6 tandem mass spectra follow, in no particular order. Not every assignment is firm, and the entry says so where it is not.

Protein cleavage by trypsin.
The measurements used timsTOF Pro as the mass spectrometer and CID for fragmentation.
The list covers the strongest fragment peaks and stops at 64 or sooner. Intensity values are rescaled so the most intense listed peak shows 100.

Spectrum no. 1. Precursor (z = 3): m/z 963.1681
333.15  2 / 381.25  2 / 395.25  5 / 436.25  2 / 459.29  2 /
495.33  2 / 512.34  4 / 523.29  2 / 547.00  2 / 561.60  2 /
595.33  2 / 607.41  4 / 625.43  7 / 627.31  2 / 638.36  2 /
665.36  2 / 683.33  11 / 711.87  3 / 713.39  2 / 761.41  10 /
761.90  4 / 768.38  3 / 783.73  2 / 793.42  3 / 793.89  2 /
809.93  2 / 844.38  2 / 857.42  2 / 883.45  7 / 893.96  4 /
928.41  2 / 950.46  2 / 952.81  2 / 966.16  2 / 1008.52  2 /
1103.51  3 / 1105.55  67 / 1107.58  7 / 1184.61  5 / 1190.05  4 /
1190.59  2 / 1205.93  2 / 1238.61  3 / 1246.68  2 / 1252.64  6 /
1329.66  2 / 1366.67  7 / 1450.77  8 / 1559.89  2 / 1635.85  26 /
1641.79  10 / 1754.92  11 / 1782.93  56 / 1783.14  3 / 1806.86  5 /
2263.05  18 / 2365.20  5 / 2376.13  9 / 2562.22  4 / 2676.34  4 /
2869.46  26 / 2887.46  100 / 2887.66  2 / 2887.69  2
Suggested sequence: VLLSVLGNH(cam)QGAGFANFPSQQAASAFAK (65%)
Matched peaks:
| m/z | ion |
|---|---|
| 2887.46 | prec |
| 1105.55 | y11 |
| 1782.93 | b17 |
| 1635.85 | b16 |
| 2263.05 | y22 |
| 1754.92 | a17 |
| 1641.79 | y16 |
| 761.41 | b15(2+) |
| 2376.13 | y23 |
| 1450.77 | b14 |
| 625.43 | b6 |
| 883.45 | b17-17(2+) |
| 1366.67 | y13 |
| 1252.64 | y12 |
| 2365.20 | b23 |
| 512.34 | b5 |
| 2562.22 | y25 |
| 607.41 | b6-18 |
| 793.42 | y8 |
| 1103.51 | y21(2+) |
| 809.93 | b16-17(2+) |
| 1008.52 | y10 |
| 523.29 | y5 |
| 1246.68 | b12 |
| 665.36 | y7 |
| 436.25 | y4 |
| 1329.66 | y26-17(2+) |

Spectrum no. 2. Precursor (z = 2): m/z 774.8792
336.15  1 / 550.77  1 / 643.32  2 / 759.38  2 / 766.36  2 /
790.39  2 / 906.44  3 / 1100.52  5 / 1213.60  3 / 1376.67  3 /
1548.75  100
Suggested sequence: TAYLH(cam)FNENVQR (40%)
Matched peaks:
| m/z | ion |
|---|---|
| 1548.75 | prec |
| 1100.52 | y8 |
| 1376.67 | y10 |
| 906.44 | y7 |
| 1213.60 | y9 |
| 643.32 | b5 |
| 759.38 | y6 |
| 790.39 | b6 |
| 766.36 | prec-17(2+) |
| 550.77 | y8(2+) |

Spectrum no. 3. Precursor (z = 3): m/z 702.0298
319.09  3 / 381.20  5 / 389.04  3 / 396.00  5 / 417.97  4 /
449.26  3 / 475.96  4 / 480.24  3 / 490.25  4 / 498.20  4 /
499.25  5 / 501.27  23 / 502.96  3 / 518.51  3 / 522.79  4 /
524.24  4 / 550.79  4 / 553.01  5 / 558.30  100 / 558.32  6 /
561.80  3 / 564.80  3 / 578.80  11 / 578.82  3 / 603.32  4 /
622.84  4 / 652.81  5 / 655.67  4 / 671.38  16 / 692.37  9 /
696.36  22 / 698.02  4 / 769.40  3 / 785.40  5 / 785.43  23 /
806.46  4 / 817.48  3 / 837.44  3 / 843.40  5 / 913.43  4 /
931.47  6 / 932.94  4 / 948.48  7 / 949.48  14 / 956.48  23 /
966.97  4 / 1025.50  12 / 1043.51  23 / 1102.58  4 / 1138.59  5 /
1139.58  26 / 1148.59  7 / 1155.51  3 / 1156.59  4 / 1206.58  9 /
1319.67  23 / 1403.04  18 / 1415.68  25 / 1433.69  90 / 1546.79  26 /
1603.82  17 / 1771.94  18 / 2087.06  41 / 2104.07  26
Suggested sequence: ANM(ox)PD(cam)KIISLYNIGPAASR (35%) / ANM(ox)PDK(cam)IISLYNIGPAASR (35%)
The doubt is over which residue is modified.
Matched peaks, taking the likeliest candidate:
| m/z | ion |
|---|---|
| 558.30 | y6 |
| 1433.69 | b12 |
| 2104.07 | prec |
| 1546.79 | b13 |
| 1139.58 | b10-17 |
| 1415.68 | b12-18 |
| 1043.51 | b9 |
| 501.27 | y5 |
| 1319.67 | b11 |
| 785.43 | y8 |
| 956.48 | b8 |
| 696.36 | prec-17(3+) |
| 1771.94 | b16 |
| 1603.82 | b14 |
| 671.38 | y7 |
| 1025.50 | b9-18 |
| 578.80 | b10(2+) |
| 948.48 | y9 |
| 1148.59 | y11 |
| 931.47 | y9-17 |
| 843.40 | b7 |
| 1138.59 | b10-18 |
| 622.84 | y12-17(2+) |
| 1156.59 | b10 |

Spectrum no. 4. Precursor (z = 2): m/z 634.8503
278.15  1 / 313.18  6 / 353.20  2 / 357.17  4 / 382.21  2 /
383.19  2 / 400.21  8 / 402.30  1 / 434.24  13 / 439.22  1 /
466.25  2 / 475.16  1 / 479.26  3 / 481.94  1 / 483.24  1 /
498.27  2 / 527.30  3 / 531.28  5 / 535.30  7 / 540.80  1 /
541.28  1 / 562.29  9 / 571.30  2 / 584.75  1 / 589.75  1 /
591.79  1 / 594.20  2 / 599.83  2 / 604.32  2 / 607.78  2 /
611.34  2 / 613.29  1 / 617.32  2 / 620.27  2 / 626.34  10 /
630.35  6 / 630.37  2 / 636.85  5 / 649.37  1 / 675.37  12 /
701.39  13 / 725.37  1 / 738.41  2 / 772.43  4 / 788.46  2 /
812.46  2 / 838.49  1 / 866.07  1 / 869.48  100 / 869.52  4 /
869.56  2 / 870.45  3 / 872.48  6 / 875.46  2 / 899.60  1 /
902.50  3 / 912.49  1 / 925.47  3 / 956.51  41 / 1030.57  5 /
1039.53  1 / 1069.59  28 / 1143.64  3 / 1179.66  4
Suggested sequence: AQLSPAAVE(cam)IGR (70%)
Matched peaks:
| m/z | ion |
|---|---|
| 869.48 | y8 |
| 956.51 | y9 |
| 1069.59 | y10 |
| 701.39 | y6 |
| 626.34 | prec-17(2+) |
| 400.21 | b4 |
| 535.30 | y10(2+) |
| 313.18 | b3 |
| 630.35 | y5 |
| 531.28 | y4 |
| 357.17 | AVE(cam) internal |
| 772.43 | y7 |
| 479.26 | b5-18 |
| 382.21 | b4-18 |
| 383.19 | b4-17 |
| 738.41 | b8 |

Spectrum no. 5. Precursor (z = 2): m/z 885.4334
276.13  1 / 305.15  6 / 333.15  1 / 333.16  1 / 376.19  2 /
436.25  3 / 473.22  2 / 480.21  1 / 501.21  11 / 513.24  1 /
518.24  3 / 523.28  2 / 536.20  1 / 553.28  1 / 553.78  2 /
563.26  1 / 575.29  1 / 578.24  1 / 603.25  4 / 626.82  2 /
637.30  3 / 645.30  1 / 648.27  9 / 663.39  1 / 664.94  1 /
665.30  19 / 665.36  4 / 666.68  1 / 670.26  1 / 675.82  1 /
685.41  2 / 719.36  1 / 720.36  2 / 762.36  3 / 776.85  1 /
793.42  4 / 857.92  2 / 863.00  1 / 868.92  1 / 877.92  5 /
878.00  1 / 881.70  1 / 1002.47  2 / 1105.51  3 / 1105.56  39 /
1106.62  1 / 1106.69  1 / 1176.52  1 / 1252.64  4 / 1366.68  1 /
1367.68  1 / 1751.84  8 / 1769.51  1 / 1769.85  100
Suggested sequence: GAGFANFPSQQAASAFAK (99%)
Formula: C80H116N22O24 | Mass error: -0.6 ppm | Intensity explained: 77%
Matched peaks:
| m/z | ion |
|---|---|
| 1769.85 | prec |
| 1105.56 | y11 |
| 665.30 | b7 |
| 501.21 | b6-17 |
| 648.27 | b7-17 |
| 793.42 | y8 |
| 665.36 | y7 |
| 1252.64 | y12 |
| 1105.51 | b11 |
| 762.36 | b8 |
| 436.25 | y4 |
| 518.24 | b6 |
| 626.82 | y12(2+) |
| 523.28 | y5 |
| 276.13 | AGF internal |
| 1367.68 | y13 13C |
| 1366.68 | y13 |
| 1176.52 | b12 |
| 333.16 | b4 |
| 553.28 | y11(2+) |
| 719.36 | y14(2+) |

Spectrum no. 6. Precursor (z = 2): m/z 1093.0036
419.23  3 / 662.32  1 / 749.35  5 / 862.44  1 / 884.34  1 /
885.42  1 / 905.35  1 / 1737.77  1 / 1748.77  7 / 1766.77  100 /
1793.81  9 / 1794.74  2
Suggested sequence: none found